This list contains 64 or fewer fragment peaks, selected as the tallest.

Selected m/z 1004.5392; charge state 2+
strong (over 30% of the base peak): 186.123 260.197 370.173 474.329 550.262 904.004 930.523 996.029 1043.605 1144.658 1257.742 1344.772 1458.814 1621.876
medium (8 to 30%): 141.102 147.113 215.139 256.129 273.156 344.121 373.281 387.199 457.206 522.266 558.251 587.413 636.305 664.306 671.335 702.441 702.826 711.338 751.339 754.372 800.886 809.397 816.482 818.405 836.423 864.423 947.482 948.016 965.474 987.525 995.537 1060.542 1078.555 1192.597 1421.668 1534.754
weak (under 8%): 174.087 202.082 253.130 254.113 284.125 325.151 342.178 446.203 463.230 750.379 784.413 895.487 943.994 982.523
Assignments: 147.11 = y1+ +K | 260.20 = y2+ +L | 373.28 = y3+ +L | 474.33 = y4+ +T | 587.41 = y5+ +I | 702.44 = y6+ +D | 816.48 = y7+ +N | 930.52 = y8+ +N | 1043.61 = y9+ +I | 1144.66 = y10+ +T | 1257.74 = y11+ +L | 1344.77 = y12+ +S | 1458.81 = y13+ +N | 1621.88 = y14+ +Y | 904.00 = y15++ +K[+57.0215] | 202.08 = b2+ +NS | 387.20 = b3+ +K[+57.0215] | 550.26 = b4+ +Y | 664.31 = b5+ +N | 751.34 = b6+ +S | 864.42 = b7+ +L | 965.47 = b8+ +T | 1078.56 = b9+ +I | 1192.60 = b10+ +N | 1421.67 = b12+ +ND | 711.34 = b12++ | 1534.75 = b13+ +I | 818.41 = b14++ +T | 895.49 = y15-NH3++ | 370.17 = b3-NH3+ | 1060.54 = b9-H2O+ | 702.83 = b12-NH3++ | 809.40 = b14-H2O++ | 174.09 = a2+ | 522.27 = a4+ | 836.42 = a7+ | 995.54 = precursor-H2O++ | 996.03 = precursor-NH3++ | 215.14 = int LT | 273.16 = int SK[+57.0215] | 342.18 = int INN | 344.12 = int NND | 457.21 = int INND | 463.23 = int K[+57.0215]YN
Suggested sequence: NSK[+57.0215]YNSLTINNDITLLK (prob. 0.90)
Chemical formula: C87H146N24O30 | Monoisotopic mass: 2007.0637 Da | Precursor mass error: +0.1 ppm | Bonds covered: 15 of 16 | Measured neutral mass: 2007.064 Da | Order not fixed by the main ion series: N1-S2

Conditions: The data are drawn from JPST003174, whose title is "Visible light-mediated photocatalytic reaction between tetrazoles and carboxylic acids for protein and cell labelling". Proteins were digested with trypsin. Fragmentation type: HCD.